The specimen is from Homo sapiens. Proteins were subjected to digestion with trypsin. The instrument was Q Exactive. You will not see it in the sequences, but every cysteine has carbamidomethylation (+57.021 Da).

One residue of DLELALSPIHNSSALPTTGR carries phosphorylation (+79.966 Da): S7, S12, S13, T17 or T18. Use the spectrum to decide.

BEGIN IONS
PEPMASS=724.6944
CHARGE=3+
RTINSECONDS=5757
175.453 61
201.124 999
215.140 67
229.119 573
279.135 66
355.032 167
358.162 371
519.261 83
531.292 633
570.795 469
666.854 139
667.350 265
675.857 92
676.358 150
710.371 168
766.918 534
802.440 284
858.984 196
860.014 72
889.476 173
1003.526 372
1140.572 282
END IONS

Fits S7, not S12: y11^2 at 570.795, y10 at 1003.526 and y11 at 1140.572. A fit to y11^2 at 570.795, y10 at 1003.526 and y11 at 1140.572 is obtained with S7 and not with S13. Modification at S7 explains y5 at 531.292, y11^2 at 570.795 and y10 at 1003.526; modification at T17 does not. Site = S7; peptide = DLELALS[+79.9663]PIHNSSALPTTGR.

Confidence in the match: near certain
Peak identities: a2 201.124 | y5 531.292 | b2 229.119 | y15-H3PO4^2 766.918 | y11^2 570.795 | y10 1003.526 | b3 358.162 | y8 802.440 | y11 1140.572 | y13-NH3^2 667.350 | y17-H3PO4^2 858.984 | y9 889.476 | y14-H3PO4^2 710.371 | y13^2+i 676.358 | y13-H2O^2 666.854 | y13^2 675.857